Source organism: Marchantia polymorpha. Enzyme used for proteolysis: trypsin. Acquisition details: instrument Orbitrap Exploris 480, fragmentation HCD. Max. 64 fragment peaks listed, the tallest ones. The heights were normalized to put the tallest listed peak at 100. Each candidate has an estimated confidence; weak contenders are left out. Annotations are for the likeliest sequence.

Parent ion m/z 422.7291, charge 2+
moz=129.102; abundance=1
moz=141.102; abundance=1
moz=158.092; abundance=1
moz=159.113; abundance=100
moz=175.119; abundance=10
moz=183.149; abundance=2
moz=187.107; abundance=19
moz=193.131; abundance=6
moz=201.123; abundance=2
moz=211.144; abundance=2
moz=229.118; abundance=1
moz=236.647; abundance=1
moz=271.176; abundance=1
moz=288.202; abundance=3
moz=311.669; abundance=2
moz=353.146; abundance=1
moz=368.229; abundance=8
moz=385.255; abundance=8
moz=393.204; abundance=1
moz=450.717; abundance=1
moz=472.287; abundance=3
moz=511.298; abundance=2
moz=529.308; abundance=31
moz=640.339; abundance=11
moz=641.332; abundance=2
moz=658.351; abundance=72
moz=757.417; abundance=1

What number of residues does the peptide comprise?
A total of 8 residues.

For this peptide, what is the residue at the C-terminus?
Arginine [R].

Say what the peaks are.
158.092 = y1-NH3+, 159.113 = a2+, 175.119 = y1+, 183.149 = internal PL-CO, 187.107 = b2+, 201.123 = internal VE-CO, 211.144 = internal PL, 229.118 = internal VE, 236.647 = y4++, 271.176 = y2-NH3+, 288.202 = y2+, 368.229 = y3-NH3+, 385.255 = y3+, 472.287 = y4+, 511.298 = y5-H2O+, 529.308 = y5+, 640.339 = y6-H2O+, 658.351 = y6+, 757.417 = y7+

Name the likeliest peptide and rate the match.
  SVEGSPLR	0.99

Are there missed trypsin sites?
Zero missed sites.

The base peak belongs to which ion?
It is a2+ at m/z 159.113: the first 2 residues (SV), charge 1+, minus CO.